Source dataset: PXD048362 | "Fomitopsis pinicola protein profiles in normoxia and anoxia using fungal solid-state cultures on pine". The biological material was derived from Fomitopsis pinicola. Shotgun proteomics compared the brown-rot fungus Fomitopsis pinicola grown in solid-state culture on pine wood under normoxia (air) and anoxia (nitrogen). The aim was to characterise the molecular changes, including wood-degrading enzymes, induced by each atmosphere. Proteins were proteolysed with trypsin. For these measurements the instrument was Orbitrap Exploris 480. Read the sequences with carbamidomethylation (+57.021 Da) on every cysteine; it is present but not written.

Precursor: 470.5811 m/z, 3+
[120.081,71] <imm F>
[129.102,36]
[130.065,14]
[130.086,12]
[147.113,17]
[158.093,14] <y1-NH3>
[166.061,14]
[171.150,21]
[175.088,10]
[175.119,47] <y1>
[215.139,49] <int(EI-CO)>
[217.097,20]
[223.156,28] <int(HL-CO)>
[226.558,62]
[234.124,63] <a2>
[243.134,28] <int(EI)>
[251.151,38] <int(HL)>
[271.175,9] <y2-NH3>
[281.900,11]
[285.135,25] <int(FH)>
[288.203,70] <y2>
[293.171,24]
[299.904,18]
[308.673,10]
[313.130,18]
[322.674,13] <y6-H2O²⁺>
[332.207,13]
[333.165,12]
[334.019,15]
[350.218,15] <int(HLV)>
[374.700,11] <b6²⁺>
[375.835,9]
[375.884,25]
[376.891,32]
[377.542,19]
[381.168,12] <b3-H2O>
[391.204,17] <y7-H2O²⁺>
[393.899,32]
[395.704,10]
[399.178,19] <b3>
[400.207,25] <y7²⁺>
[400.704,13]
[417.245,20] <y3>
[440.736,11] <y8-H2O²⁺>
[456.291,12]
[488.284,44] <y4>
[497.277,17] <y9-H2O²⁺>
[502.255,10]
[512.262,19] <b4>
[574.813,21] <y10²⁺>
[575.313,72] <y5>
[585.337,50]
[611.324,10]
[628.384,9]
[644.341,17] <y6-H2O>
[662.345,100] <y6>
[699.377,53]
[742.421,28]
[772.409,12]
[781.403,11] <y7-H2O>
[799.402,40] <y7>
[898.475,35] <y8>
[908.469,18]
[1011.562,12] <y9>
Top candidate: NFHLVHSSAEIR (prob. 99%)
Mods: none
Theoretical neutral mass: 1408.7211 Da
Share of listed intensity explained: 59%
From protein: Multifunctional fusion protein (FOMPIDRAFT_1060130, S8E819)
Residues: 303-314
Observed mass: 1408.721 Da
Order taken from the database: N1-F2